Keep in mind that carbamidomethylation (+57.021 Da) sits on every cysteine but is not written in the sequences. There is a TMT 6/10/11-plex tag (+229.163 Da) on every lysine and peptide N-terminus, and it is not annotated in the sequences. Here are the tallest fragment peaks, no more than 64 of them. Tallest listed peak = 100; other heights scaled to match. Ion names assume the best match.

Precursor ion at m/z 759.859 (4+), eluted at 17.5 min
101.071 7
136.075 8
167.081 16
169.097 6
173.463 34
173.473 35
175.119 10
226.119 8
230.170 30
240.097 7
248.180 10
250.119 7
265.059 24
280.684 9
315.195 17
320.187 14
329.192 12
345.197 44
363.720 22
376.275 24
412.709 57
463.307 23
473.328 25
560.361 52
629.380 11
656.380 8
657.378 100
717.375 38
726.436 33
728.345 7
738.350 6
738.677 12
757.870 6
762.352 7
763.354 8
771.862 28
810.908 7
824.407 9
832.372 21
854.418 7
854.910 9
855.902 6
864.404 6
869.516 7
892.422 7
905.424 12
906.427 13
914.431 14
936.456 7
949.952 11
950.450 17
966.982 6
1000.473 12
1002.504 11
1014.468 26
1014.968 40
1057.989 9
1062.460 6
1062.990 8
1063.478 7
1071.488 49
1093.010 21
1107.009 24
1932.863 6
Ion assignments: 101.071: Imm-Q, 169.097: internal PA, 230.170: tag ion, 265.059: internal PS(+79.97), 280.684: y3^2, 315.195: y4-H3PO4^2, 345.197: b1, 363.720: y5-H3PO4^2, 376.275: y1, 412.709: y5^2, 463.307: y2, 560.361: y3, 629.380: y4-H3PO4, 726.436: y5-H3PO4, 728.345: b12^2, 763.354: b13-NH3^2, 771.862: b13^2, 824.407: y5, 832.372: b6, 905.424: b16-H2O^2, 914.431: b16^2, 949.952: b17^2, 950.450: b17^2 M+1, 1014.468: b18^2, 1014.968: b18^2 M+1, 1071.488: b19^2, 1107.009: b20^2
Match: DPSGMDGNQRPASPSTAENAPS(+79.97)PSK [secure]
Modified residues: phosphorylation on S22
Molecular formula: C116[13C]8H201N34[15N]2O48PS
Intensity explained: 55%
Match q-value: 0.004
Order not shown by the fragments: P2-D6, G7-A12, P14-T16, P21-S22

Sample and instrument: Origin (species): Thermochaetoides thermophila. Sample details: strain: CGMCC 3.17990; material: mycelium; medium: CCM medium; time: 3 days growth; temperature: 30, 50 and 55 °C mixed in one TMT set; fraction: 1. Digest: trypsin. Fragment spectra were generated by HCD and measured on Q Exactive Plus.